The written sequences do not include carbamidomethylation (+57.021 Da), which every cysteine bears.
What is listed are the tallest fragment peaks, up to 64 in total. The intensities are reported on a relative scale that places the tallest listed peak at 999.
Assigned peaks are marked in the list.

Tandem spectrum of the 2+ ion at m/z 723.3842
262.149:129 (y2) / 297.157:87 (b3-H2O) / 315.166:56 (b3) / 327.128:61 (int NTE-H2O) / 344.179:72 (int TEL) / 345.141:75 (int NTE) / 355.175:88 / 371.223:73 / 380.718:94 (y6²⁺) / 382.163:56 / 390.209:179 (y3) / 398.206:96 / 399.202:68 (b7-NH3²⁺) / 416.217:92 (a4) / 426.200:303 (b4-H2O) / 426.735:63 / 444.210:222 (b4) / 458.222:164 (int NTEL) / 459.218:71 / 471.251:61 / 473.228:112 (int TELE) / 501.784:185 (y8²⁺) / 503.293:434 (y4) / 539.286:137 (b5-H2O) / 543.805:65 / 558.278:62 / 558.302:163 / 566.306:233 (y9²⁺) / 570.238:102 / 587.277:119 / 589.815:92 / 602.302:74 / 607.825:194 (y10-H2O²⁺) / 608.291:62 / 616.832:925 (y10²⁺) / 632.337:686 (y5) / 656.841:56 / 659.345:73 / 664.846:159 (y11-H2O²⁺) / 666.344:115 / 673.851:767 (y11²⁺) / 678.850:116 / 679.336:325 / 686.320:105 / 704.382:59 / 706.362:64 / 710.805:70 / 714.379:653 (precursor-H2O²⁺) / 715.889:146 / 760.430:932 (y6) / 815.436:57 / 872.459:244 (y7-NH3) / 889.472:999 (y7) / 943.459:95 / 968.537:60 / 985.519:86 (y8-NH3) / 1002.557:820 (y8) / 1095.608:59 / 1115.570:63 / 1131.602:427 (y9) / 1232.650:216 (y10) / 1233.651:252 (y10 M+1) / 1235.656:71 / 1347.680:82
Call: VNTELEKELQSR
Confidence in the match: very high, 99%
Next best: none
Precursor mass error: +1.2 ppm | Intensity explained: 78% | Bonds covered: 10 of 11 | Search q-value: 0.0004 | Measured neutral mass: 1444.754 Da | Order not shown by the fragments: S11-R12

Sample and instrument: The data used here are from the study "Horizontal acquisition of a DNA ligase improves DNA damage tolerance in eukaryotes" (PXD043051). The material is from Adineta vaga. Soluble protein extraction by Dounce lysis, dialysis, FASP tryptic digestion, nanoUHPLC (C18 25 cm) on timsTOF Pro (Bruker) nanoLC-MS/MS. The digesting enzyme was trypsin. The instrument used was timsTOF Pro.